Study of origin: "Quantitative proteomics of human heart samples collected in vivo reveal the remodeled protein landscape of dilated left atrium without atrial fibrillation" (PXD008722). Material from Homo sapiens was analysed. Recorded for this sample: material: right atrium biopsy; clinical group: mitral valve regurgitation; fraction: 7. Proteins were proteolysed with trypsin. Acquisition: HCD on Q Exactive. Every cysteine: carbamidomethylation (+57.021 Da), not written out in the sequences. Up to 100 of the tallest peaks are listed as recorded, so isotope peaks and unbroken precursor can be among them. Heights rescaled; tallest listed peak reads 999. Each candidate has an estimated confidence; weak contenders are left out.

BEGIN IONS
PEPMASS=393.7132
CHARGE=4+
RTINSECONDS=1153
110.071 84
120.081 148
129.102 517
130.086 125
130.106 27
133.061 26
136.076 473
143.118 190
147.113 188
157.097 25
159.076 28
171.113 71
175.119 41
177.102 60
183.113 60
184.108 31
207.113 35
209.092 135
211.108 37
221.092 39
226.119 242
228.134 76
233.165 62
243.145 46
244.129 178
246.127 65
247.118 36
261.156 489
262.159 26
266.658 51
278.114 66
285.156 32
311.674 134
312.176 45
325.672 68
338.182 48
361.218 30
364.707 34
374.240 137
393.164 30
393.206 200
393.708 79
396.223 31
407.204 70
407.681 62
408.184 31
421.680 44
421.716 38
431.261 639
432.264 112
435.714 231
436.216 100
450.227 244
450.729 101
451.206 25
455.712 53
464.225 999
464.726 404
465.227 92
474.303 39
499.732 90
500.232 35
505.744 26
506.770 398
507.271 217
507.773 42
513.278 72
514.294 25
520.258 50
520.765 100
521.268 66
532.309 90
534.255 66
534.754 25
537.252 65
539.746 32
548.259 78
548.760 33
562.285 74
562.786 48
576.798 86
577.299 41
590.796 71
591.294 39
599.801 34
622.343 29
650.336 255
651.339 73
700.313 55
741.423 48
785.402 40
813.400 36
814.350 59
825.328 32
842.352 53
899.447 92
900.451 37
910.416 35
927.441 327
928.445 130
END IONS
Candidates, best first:
1) LNERHYGGLTGLNK [confident]
Calculated monoisotopic mass: 1570.8216 Da; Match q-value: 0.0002; Neutral mass: 1570.824 Da
Fragment annotation: y1 +K (147.11); y2 +N (261.16); y3 +L (374.24); y4 +G (431.26); y5 +T (532.31); y5²⁺ (266.66); b2 +LN (228.13); b4 +ER (513.28); b5 +H (650.34); b5²⁺ (325.67); b6 +Y (813.40); b6²⁺ (407.20); b7²⁺ +G (435.71); b8 +G (927.44); b8²⁺ (464.23); b9²⁺ +L (520.77); b11²⁺ +TG (599.80); y1-H2O (129.10); y1-NH3 (130.09); y2-H2O (243.15); y2-NH3 (244.13); y5-H2O (514.29); y8-H2O (741.42); b2-NH3 (211.11); b8-NH3 (910.42); b8-NH3²⁺ (455.71); b10-H2O²⁺ (562.29); b11-H2O²⁺ (590.80); a5 (622.34); a6 (785.40); a8 (899.45); GL-CO internal (143.12); TG internal (159.08); GL internal (171.11); YG internal (221.09); YGG internal (278.11); GLN internal (285.16); NERH internal (537.25); Imm-H (110.07); Imm-Y (136.08); y1-H2O iso1 (130.11); y2 iso1 (262.16); y4 iso1 (432.26); b7²⁺ iso1 (436.22); b8²⁺ iso1 (464.73); b8²⁺ iso2 (465.23); b9²⁺ iso1 (521.27); b10-H2O²⁺ iso1 (562.79); b11-H2O²⁺ iso1 (591.29); b5 iso1 (651.34); a8 iso1 (900.45); b8 iso1 (928.45)